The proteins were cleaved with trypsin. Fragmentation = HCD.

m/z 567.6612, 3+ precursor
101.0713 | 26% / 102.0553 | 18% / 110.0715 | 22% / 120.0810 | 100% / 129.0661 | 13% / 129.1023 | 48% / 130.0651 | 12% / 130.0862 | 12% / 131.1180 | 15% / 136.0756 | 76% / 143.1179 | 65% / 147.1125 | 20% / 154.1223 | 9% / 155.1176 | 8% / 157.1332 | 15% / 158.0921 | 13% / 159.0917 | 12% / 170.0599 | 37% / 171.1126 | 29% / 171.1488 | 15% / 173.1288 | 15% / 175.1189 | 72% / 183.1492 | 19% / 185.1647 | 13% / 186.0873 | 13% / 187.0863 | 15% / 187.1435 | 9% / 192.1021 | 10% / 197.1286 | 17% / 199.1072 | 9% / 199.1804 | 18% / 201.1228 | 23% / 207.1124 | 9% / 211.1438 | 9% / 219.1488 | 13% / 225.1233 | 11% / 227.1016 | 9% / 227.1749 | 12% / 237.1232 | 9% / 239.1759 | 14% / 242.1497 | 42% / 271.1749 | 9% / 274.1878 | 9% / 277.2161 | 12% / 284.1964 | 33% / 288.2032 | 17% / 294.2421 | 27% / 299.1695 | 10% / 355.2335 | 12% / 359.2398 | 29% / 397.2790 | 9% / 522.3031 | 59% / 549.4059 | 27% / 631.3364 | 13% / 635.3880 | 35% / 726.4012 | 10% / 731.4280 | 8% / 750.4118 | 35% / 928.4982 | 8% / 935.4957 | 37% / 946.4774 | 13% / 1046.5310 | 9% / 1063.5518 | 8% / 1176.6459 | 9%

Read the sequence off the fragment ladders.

The precursor is at m/z 567.6612, its charge is 3+, and its neutral mass is 1699.962 Da.

The y ions, taken from the C-terminus, build up from water plus a proton (19.018):
y1 175.1189: +156.1011 = R
y2 288.2032: +113.0843 = L/I
y3 359.2398: +71.0366 = A
y4 522.3031: +163.0633 = Y
y5 635.3880: +113.0849 = L/I
y6 750.4118: +115.0238 = D
y8 935.4957: +185.0839 = a gap that may be A + N, or G + Q (this step gives no order)
y9 1063.5518: +128.0561 = Q
y10 1176.6459: +113.0941 = L/I
How far from the last y ion to MH+? 524.32 = an open gap

With a proton (1.007) as the starting point, the b ladder from the N-terminus reads:
b2 171.1126: +170.1053 = a gap that may be A + V, or G + L/I (this step gives no order)
b3 284.1964: +113.0838 = L/I
b4 397.2790: +113.0826 = L/I

From b 397.2790, y 1176.6459 and the neutral mass: 128.05 = Q

Reading, N- to C-terminus: <170.1053>LLQLQ<185.0839>DLYALR (unresolved stretches are given as masses). L = Leu or Ile.

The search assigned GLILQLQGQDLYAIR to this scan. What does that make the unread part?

The gap of 170.1053 is GL, calculated 170.106.
The gap of 185.0839 is GQ, calculated 185.080.
The whole peptide comes to 1699.962 Da, against 1699.962 measured.

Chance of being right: 0.99
Explained peaks:
imm Q 101.0713
imm Y 136.0756
a2 143.1179
y1-NH3 158.0921
b2 171.1126
y1 175.1189
QG internal 186.0873
LI-CO internal 199.1804
LI internal 227.1749
LQ internal 242.1497
y2-NH3 271.1749
b3 284.1964
y2 288.2032
LQG internal 299.1695
ILQ internal 355.2335
y3 359.2398
b4 397.2790
y4 522.3031
y5 635.3880
y6 750.4118
y8 935.4957
y9-NH3 1046.5310
y9 1063.5518
y10 1176.6459